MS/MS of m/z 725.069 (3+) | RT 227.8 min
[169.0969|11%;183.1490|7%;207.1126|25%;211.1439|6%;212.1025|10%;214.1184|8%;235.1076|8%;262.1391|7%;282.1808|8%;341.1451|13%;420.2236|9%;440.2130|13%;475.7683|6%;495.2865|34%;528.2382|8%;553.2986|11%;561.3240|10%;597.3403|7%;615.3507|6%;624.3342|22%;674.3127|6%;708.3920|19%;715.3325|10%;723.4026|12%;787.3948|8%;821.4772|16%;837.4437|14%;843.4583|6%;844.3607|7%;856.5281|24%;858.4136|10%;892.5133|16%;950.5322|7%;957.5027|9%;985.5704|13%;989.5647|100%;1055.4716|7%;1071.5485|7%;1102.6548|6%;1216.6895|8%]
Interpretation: AYPNEVLAVNLPALFSVIDK, probability 99%
Modified residues: none
Share of listed intensity explained: 74%
Bonds covered: 11 of 19
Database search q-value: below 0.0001
Order not fixed by the main ion series: A1-Y2, P3-V6, A8-V9, S16-I18, D19-K20
Identified fragments:
989.56	y9
495.29	y9²⁺
207.11	a2
624.33	internal-PNEVLA
708.39	y6
821.48	y7
892.51	y8
341.15	internal-PNE
440.21	internal-PNEV
169.10	internal-PA
553.30	internal-PNEVL
561.32	y5
212.10	internal-PN
957.50	b9
235.11	b2
1216.69	y11
282.18	internal-LPA
214.12	internal-VN
787.39	b7
1071.55	b10
262.14	y2
183.15	internal-LP-CO
1102.65	y10
674.31	b6
211.14	internal-LP
615.35	internal-PALFSV

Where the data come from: The digesting enzyme was trypsin. Recorded with HCD fragmentation (instrument: Q Exactive).